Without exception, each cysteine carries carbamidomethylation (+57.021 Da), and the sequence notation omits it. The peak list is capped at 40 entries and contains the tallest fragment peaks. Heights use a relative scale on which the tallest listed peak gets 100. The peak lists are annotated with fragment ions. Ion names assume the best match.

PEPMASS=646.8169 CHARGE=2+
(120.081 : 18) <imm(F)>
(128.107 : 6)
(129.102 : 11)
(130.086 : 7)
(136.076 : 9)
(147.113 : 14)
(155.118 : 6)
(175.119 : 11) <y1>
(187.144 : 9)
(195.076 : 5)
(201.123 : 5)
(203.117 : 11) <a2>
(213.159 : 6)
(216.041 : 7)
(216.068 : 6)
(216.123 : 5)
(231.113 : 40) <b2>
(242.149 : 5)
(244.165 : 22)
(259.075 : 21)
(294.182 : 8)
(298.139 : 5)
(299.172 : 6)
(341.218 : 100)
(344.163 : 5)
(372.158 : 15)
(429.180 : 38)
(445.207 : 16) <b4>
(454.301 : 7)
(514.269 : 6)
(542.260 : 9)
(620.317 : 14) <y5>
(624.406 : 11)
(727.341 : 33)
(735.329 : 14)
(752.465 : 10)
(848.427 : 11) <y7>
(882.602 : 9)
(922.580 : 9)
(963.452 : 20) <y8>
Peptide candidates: {"(+26.02)-FGVDLDASTWR": 0.85}
Modified residues: an acetaldehyde adduct on the N-terminus
Precursor error: -0.4 ppm
Explained intensity: 25%
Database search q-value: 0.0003
Neutral mass: 1291.619 Da

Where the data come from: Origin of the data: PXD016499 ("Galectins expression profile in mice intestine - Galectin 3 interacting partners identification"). The sample material stems from Mus musculus. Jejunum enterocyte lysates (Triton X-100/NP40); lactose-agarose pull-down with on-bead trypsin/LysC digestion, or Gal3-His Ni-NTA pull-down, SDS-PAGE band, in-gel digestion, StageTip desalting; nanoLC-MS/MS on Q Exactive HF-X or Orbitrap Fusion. The sample: strain: C57BL/6; material: jejunum enterocytes. The proteins were cleaved with trypsin. Method used for fragmentation: HCD.